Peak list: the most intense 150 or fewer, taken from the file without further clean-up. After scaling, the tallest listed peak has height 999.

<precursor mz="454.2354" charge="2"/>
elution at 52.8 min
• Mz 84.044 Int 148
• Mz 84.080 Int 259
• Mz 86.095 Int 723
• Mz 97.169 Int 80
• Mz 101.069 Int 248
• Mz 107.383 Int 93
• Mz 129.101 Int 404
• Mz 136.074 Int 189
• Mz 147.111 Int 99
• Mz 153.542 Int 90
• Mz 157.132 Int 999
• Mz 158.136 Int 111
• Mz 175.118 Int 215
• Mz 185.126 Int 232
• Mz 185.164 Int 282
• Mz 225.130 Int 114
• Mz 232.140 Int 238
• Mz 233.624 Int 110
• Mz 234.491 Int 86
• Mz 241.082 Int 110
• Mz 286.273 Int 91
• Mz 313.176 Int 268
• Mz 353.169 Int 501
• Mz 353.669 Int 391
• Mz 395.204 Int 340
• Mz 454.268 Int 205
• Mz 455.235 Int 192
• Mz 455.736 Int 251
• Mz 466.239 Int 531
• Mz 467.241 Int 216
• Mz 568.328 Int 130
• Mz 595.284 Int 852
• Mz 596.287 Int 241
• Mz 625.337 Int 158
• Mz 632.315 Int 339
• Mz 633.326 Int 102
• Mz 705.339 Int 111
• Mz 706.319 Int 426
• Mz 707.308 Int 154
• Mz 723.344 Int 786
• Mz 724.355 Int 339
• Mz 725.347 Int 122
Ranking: {"ALQEAYGR": "secure"}
Elemental formula: C39H62N12O13
Monoisotopic mass: 906.4559 Da
Mass error: +0.3 ppm
Backbone bonds with an ion: 6 of 7
Observed mass: 906.456 Da
Residues the ladder does not order: A1-L2
Identified fragments:
84.04: immonium E-H2O
86.10: immonium L/I
101.07: immonium Q
136.07: immonium Y
157.13: a2
158.14: a2 M+1
175.12: y1
185.13: b2
232.14: y2
233.62: y4^2+
353.17: y6-H2O^2+
353.67: y6-H2O^2+ M+1
395.20: y3
466.24: y4
467.24: y4 M+1
595.28: y5
596.29: y5 M+1
705.34: y6-H2O
706.32: y6-NH3
723.34: y6

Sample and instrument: The sample: organism: Saccharomyces cerevisiae. The peptides come from proteins digested with trypsin. Ion dissociation was performed by HCD.